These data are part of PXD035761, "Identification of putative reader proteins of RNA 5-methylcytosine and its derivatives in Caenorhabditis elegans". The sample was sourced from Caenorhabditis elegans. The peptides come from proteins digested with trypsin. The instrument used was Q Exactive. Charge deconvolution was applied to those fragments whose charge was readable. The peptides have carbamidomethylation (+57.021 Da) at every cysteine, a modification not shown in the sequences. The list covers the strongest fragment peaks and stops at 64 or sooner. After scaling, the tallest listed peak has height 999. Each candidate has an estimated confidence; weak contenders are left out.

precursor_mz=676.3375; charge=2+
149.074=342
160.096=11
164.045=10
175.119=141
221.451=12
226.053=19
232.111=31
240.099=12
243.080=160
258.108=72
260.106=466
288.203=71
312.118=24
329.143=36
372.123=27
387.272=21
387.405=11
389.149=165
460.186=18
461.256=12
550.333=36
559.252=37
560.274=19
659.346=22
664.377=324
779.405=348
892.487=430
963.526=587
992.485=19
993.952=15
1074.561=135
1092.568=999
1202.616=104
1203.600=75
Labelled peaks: 175.119 [y1]; 232.111 [a2]; 240.099 [internal-QE-H2O]; 243.080 [b2-NH3]; 258.108 [internal-QE]; 260.106 [b2]; 288.203 [y2]; 329.143 [internal-QEA]; 372.123 [b3-NH3]; 387.272 [y3]; 389.149 [b3]; 460.186 [b4]; 550.333 [y4]; 664.377 [y5]; 779.405 [y6]; 892.487 [y7]; 963.526 [y8]; 1074.561 [y9-H2O]; 1092.568 [y9]; 1202.616 [y10-H2O]; 1203.600 [y10-NH3]
Top candidate: MQEALDNYVIR
Confidence: 0.99
Chemical formula: C58H94N16O19S
Calculated mass: 1350.6602 Da
Intensity explained: 88%
Protein: Propionyl-CoA carboxylase alpha chain, mitochondrial (pcca-1, Q19842)
Taxon: Caenorhabditis elegans
Neutral mass: 1350.660 Da
Order not fixed by the main ion series: M1-Q2